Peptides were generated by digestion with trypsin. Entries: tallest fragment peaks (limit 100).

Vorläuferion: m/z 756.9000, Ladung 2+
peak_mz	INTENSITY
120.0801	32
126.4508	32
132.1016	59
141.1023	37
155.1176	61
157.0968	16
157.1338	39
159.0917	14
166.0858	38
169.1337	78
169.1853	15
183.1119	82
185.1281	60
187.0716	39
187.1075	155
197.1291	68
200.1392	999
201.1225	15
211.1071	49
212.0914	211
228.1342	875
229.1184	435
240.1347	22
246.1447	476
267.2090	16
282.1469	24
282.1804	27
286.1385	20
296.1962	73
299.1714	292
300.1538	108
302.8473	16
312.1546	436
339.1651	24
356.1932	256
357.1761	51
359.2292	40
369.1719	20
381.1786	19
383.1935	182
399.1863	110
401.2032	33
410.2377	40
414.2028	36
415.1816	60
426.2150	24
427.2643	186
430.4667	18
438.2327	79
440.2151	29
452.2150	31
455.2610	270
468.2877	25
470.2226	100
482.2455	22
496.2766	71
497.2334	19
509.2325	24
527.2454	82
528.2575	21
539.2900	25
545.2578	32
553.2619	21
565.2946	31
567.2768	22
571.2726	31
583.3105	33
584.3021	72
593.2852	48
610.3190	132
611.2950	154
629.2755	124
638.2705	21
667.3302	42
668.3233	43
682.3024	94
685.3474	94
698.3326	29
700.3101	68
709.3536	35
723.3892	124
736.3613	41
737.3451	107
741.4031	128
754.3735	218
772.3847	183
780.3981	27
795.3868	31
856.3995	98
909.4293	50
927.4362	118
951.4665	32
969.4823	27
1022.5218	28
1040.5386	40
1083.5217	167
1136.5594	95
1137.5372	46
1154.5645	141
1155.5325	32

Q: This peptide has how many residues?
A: 15 residues.

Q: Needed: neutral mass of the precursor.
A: M = (m/z − 1.00728) × 2 = 1511.785 Da.

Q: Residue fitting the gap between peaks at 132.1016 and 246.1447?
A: It works out to 114.0431, which fits asparagine (N) (residue mass 114.0429).

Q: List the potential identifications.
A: NIAGVETSPVDALNL
Probability correct: 0.99

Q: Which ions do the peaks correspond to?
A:
132.1016 → y1
157.0968 → internal GV
157.1338 → internal IA-28
169.1337 → internal PV-28
185.1281 → internal IA
187.0716 → internal DA
197.1291 → internal PV
200.1392 → a2
211.1071 → b2-17
228.1342 → b2
229.1184 → y2-17
246.1447 → y2
282.1469 → b3-17
286.1385 → internal GVE
299.1714 → b3
300.1538 → internal DAL
312.1546 → internal PVD
339.1651 → b4-17
356.1932 → b4
357.1761 → internal AGVE
359.2292 → y3
383.1935 → internal PVDA
399.1863 → internal SPVD
415.1816 → internal ETSP
427.2643 → a5
438.2327 → b5-17
455.2610 → b5
496.2766 → internal PVDAL
567.2768 → b6-17
584.3021 → b6
610.3190 → internal PVDALN
668.3233 → b7-17
685.3474 → b7
754.3735 → b8-18
772.3847 → b8
951.4665 → b10-17
1083.5217 → b11
1136.5594 → b12-18
1137.5372 → b12-17
1154.5645 → b12

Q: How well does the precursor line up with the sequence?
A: Using the theoretical m/z of 756.8988, one obtains an error of +1.5 ppm.

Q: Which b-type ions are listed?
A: b2, b3, b4, b5, b6, b7, b8, b11 and b12.

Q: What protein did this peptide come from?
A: Large ribosomal subunit protein uL4 C-terminal domain-containing protein (SMACR_02606, A0A8S9A057), residues 226 to 240.